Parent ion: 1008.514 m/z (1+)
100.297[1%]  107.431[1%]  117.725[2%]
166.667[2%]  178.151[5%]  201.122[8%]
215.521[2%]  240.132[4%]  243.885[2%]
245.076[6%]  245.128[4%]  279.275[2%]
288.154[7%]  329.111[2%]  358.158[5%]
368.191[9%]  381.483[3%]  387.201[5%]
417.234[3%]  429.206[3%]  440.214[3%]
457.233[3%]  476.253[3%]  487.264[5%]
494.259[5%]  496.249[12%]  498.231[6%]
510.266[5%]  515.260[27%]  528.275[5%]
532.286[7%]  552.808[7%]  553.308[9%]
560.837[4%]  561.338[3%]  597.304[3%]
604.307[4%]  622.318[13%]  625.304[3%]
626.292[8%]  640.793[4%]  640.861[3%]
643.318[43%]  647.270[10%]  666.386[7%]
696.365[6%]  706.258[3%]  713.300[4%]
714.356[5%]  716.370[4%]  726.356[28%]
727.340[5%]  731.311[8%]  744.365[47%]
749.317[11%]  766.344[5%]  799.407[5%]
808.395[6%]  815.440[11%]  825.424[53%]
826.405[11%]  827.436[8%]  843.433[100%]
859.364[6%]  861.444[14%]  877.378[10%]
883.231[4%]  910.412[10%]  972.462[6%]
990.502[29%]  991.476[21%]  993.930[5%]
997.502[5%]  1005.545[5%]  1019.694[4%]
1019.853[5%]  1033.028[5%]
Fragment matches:
mz,ion
494.259,y4
622.318,y5 +Q
861.444,y8 +PAA
245.128,b2 +FP
387.201,b4 +AA
515.260,b5 +Q
643.318,b6 +Q
744.365,b7 +T
843.433,b8 +V
476.253,y4-H2O
604.307,y5-H2O
498.231,b5-NH3
625.304,b6-H2O
626.292,b6-NH3
726.356,b7-H2O
727.340,b7-NH3
825.424,b8-H2O
826.405,b8-NH3
487.264,a5
716.370,a7
815.440,a8
990.502,precursor-H2O
201.122,internal TV
240.132,internal PAA
368.191,internal PAAQ
429.206,internal AQQT
496.249,internal PAAQQ
Ranking:
1. FPAAQQTVF, 0.99
Chemical formula: C48H69N11O13
Intensity explained: 64%
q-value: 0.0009
Protein match: Ataxin-2 (ATXN2, Q99700)

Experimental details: The sample: organism: Homo sapiens infected with Mycobacterium bovis BCG; strain: THP-1; material: macrophage-like cells (PMA-differentiated); treatment: infection with BCG-GFP; extract: HLA class I-bound peptides (W6/32 immunoprecipitation); fraction: pooled odd HPLC fractions. Enzyme: none (no digestion step). Tandem mass spectra were obtained on Orbitrap Fusion Lumos.